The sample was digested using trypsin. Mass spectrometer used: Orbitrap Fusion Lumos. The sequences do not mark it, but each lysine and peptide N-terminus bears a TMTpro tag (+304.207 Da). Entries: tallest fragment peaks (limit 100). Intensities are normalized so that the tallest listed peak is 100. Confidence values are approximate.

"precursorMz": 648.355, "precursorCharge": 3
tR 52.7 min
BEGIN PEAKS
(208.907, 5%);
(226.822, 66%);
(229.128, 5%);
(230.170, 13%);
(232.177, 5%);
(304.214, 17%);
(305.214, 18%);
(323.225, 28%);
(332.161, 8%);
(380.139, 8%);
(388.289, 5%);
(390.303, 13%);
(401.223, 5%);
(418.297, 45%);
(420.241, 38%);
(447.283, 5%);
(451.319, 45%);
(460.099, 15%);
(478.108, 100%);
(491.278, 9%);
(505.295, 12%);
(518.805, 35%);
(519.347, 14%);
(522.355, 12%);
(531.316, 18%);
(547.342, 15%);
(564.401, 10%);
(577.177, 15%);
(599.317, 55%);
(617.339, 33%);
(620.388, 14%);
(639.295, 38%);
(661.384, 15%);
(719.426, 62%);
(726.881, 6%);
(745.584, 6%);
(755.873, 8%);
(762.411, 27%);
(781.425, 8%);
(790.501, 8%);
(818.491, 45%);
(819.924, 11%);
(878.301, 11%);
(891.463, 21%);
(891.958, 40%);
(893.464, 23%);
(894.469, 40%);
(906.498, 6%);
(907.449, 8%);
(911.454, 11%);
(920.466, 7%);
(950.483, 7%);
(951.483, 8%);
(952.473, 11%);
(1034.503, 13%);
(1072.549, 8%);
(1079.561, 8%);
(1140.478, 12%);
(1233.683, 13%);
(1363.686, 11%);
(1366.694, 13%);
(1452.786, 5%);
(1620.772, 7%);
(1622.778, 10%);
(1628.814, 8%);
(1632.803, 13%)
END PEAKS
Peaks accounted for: 451.319 [y1+] | 420.241 [b1+] | 518.805 [y6++] | 762.411 [y11++] | 305.214 [cleaved tag] | 304.214 [y2++] | 661.384 [b4+] | 491.278 [b2+] | 907.449 [b6+] | 1452.786 [y10+]
Leading candidate: N[Deamidated]AVAMDSLNDRK
Reliability: confident, 99%
Modifications: deamidation on N1; Molecular formula: C69[13C]14H141N19[15N]4O27S; Explained intensity: 18%; Bonds covered: 6 of 11; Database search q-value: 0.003; Protein match: Putative lipoprotein (Bd0275, Q6MR26); Protein positions: 94-105; Species: Bdellovibrio bacteriovorus; Residues the ladder does not order: V3-A4, M5-D6, S7-D10